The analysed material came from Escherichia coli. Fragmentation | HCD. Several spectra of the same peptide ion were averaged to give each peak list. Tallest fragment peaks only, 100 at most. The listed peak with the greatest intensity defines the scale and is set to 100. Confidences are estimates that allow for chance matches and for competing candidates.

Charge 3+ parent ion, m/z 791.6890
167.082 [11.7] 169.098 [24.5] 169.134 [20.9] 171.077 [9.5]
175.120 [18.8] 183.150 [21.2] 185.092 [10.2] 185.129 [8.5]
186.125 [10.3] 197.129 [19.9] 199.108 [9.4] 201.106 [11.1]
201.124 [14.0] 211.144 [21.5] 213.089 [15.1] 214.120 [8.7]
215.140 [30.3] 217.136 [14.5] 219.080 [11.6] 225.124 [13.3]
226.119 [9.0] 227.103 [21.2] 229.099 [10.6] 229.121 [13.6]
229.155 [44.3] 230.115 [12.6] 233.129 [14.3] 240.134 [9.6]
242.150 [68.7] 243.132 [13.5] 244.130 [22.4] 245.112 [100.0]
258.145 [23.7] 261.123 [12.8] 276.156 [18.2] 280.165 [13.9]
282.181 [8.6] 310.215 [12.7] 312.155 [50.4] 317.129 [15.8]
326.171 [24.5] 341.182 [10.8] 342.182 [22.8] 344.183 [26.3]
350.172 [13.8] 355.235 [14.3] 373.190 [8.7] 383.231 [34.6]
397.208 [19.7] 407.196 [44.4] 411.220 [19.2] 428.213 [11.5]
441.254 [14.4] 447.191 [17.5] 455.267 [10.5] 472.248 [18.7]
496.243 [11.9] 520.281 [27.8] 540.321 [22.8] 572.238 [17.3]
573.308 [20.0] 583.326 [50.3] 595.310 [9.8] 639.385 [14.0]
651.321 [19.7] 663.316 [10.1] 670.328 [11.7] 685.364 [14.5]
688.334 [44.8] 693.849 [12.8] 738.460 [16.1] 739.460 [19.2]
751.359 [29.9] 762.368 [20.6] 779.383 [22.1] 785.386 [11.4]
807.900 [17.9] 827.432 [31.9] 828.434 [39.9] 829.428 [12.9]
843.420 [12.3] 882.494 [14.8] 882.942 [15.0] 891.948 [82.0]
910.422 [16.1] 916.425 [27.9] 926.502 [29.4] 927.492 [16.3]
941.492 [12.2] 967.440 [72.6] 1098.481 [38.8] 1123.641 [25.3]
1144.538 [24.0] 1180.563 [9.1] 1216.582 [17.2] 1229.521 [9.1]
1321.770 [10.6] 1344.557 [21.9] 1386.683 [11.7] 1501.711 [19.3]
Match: LQLSMDPMLDMMGMQMLMEK - 0.99
Chemical formula: C98H169N23O30S7
Share of listed intensity explained: 29%
Bond coverage: 16 of 19
Stretches of unproven order: L1-Q2, S4-M5, E19-K20
Peak identities: b2-NH3 at 225.12; b2 at 242.15; y2-H2O at 258.15; y2 at 276.16; int(GMQ) at 317.13; int(PML) at 342.18; b3 at 355.24; int(QML) at 373.19; y3 at 407.20; int(LSMD) at 447.19; y4 at 520.28; b5 at 573.31; y5 at 651.32; b6-H2O at 670.33; b6 at 688.33; y6 at 779.38; b7 at 785.39; y7 at 910.42; b8 at 916.43; y8 at 967.44; y9 at 1098.48; b10 at 1144.54; y10 at 1229.52; y11 at 1344.56